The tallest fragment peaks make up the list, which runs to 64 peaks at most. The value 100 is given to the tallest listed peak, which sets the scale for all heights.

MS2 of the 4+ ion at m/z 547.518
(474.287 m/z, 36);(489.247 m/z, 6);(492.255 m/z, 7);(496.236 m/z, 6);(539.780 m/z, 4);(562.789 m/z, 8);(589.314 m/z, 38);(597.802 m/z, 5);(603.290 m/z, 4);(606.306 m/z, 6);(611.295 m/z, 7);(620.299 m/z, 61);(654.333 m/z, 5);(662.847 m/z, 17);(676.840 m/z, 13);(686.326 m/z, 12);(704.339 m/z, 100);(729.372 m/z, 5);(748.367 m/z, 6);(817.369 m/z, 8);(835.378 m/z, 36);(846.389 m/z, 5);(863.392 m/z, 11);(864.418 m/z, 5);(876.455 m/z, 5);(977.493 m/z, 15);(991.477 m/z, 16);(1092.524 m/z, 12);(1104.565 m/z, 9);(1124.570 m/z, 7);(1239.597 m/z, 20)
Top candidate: FTKDEKDLFDIMDDWLR
Est. probability: 99%
PTMs: none | Chemical formula: C99H147N23O31S | Theoretical neutral mass: 2186.0354 Da | Share of listed intensity explained: 79% | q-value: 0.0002 | Protein: Photosystem II D2 protein (psbD, P56761) | Residues: 8-24 | Observed mass: 2186.043 Da | Stretches of unproven order: F1-D4, E5-D7, W15-R17
Peak identities: 474.287 is y3 | 589.314 is y4 | 704.339 is y5 | 835.378 is y6 | 492.255 is b4 | 864.418 is b7 | 977.493 is b8 | 489.247 is b8^2 | 1124.570 is b9 | 562.789 is b9^2 | 1239.597 is b10 | 620.299 is b10^2 | 676.840 is b11^2 | 686.326 is y5-H2O | 817.369 is y6-H2O | 603.290 is b5-H2O | 846.389 is b7-H2O | 611.295 is b10-H2O^2

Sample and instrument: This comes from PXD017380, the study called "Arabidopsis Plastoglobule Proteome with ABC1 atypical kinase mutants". Species: Arabidopsis thaliana. Conditions of this sample: strain: Col-0; time: 2.5 weeks growth; medium: soil, 16 hour photoperiod. The digest was prepared with trypsin. Acquired on Q Exactive.